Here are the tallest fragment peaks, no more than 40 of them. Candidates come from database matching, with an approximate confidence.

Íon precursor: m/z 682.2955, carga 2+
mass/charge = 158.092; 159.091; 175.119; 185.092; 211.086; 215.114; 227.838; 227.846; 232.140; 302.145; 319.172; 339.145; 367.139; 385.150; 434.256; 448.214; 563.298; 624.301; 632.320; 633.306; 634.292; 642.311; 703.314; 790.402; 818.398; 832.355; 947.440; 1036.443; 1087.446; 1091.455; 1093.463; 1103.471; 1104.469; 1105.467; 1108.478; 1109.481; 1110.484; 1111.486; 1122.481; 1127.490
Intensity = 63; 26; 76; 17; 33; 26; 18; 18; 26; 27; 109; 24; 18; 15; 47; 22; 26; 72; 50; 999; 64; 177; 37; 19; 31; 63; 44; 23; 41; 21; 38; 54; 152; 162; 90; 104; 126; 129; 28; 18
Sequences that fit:
- [TMTpro]-EES[Phospho]WESGR [99%]
Modifications: a TMTpro tag on the N-terminus and phosphorylation on S3 | Precursor mass error: -1.0 ppm | Explained intensity: 55% | Bond coverage: 7 of 7 | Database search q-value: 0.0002 | Residues the ladder does not order: none
Peak assignments:
175.119 → y1
232.140 → y2
319.172 → y3
448.214 → y4
634.292 → y5
434.256 → b1
563.298 → b2
158.092 → y1-NH3
215.114 → y2-NH3
302.145 → y3-NH3
703.314 → y6-H3PO4
832.355 → y7-H3PO4
632.320 → b3-H3PO4
818.398 → b4-H3PO4
947.440 → b5-H3PO4
633.306 → p-H3PO4++
159.091 → imm. W

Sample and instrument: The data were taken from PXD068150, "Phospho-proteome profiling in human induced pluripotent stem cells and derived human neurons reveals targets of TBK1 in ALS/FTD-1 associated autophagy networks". Sample species: Homo sapiens. The sample: method: TMTpro 18-plex, Orbitrap HCD MS2. The sample was digested using trypsin. Acquired with HCD fragmentation.